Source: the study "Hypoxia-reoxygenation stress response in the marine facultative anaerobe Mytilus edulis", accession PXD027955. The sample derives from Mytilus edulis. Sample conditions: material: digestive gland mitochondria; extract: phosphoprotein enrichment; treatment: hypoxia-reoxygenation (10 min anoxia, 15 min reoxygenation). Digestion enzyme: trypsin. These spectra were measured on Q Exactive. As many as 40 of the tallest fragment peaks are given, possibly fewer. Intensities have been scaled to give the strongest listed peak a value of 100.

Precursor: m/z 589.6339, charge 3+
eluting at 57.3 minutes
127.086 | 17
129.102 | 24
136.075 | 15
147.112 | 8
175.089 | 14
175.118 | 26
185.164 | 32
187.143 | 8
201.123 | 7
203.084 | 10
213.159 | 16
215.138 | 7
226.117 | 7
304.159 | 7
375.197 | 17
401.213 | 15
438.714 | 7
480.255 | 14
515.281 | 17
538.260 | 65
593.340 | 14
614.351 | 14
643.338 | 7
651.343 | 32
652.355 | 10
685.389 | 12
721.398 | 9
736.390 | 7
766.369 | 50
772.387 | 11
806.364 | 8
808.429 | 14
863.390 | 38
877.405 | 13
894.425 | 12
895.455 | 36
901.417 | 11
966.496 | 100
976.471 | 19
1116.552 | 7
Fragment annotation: 538.260 = y4, 766.369 = y6, 651.343 = y5, 175.118 = y1, 515.281 = b5, 375.197 = y3, 136.075 = immonium Y, 614.351 = b6, 877.405 = y7-NH3, 685.389 = b7, 894.425 = y7, 1116.552 = b11, 304.159 = y2, 438.714 = y7-H2O(2+)
First choice: ATDKVVASTQDIYAER (firm)
Modified residues: none
Formula: C75H123N21O28
Error: -2.7 ppm
Share of listed intensity explained: 39%
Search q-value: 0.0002
Order not shown by the fragments: A1-V5, S8-T9